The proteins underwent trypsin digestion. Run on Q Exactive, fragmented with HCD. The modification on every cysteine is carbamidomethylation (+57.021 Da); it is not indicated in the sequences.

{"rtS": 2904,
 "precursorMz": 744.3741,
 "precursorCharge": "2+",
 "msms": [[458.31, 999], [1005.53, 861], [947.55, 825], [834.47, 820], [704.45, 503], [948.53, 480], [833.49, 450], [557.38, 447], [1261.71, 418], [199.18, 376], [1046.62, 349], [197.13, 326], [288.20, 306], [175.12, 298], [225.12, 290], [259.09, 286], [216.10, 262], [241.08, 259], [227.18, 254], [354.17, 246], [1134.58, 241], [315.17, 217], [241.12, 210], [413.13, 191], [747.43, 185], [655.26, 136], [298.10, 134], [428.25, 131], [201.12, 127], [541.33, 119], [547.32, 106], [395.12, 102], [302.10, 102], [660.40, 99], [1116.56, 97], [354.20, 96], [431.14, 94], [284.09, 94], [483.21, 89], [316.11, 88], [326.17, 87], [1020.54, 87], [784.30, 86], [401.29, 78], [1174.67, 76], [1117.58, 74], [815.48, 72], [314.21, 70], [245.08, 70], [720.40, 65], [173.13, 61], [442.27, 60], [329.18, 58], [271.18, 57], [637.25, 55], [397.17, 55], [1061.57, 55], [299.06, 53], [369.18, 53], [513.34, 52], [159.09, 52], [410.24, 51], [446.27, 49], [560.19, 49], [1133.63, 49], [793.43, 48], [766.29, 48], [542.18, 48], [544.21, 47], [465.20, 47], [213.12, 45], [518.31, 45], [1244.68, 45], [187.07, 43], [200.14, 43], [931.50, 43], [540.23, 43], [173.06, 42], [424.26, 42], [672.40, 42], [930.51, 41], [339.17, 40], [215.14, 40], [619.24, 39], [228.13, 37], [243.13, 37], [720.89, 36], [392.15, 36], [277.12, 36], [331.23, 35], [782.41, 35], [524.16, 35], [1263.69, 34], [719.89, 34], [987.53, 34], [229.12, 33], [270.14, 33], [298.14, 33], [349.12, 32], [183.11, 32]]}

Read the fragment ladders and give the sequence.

The precursor, m/z 744.3741 with charge state 2+, has neutral mass 1486.734 Da.

The y series goes from the C-terminus, and its starting value is water plus a proton (19.018):
y1 175.12: +156.10 = R
y2 288.20: +113.08 = L/I
y3 401.29: +113.09 = L/I
y4 458.31: +57.02 = G
y5 557.38: +99.07 = V
y6 704.45: +147.07 = F
y7 833.49: +129.04 = E
y9 1005.53: +172.04 = a gap that may be D + G (this step gives no order)
y10 1134.58: +129.05 = E
Gap from the last y ion to MH+: 353.16 = a gap that this step does not resolve

Beginning at a proton (1.007), read the b ions from the N-terminus:
b 225.12: +224.11 = a gap that this step does not resolve
b 354.17: +129.05 = E
b 483.21: +129.04 = E
b 540.23: +57.02 = G
b 655.26: +115.03 = D
b 784.30: +129.04 = E

These steps get as far as <gap 224.11>EEGDEFVGLLR, leaving the gaps open. L is written for L/I.

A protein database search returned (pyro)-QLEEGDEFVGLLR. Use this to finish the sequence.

224.11 = (pyro)-QL (calculated 224.116)
Calculated mass 1486.730 Da; observed 1486.734 Da.

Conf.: near certain
Fragment ions: int GD = 173.06 | y1 = 175.12 | int EG = 187.07 | a2 = 197.13 | int LE-CO = 215.14 | b2 = 225.12 | int EE-H2O = 241.08 | int LE = 243.13 | int DE = 245.08 | int EE = 259.09 | y2-NH3 = 271.18 | int EF = 277.12 | int EGD-H2O = 284.09 | y2 = 288.20 | int EEG-H2O = 298.10 | int EGD = 302.10 | int EEG = 316.11 | a3 = 326.17 | b3 = 354.17 | int DEF = 392.15 | y3 = 401.29 | int EEGD = 431.14 | y4 = 458.31 | b4-H2O = 465.20 | b4 = 483.21 | b5 = 540.23 | y5 = 557.38 | b6-H2O = 637.25 | b6 = 655.26 | y6 = 704.45 | b7-H2O = 766.29 | b7 = 784.30 | y7-H2O = 815.48 | y7 = 833.49 | y8-H2O = 930.51 | y9-H2O = 987.53 | y9 = 1005.53 | y10-H2O = 1116.56 | y10 = 1134.58
Looks chimeric with: LISQVISSLTASLR, charge 2, m/z 744.44; its peaks: b2 = 227.18 | b3 = 314.21 | b4 = 442.27 | y4 = 446.27 | b5 = 541.33 | y5 = 547.32 | y6 = 660.40 | y7 = 747.43 | y8 = 834.47 | y9 = 947.55 | y10 = 1046.62 | y11 = 1174.67 | y12 = 1261.71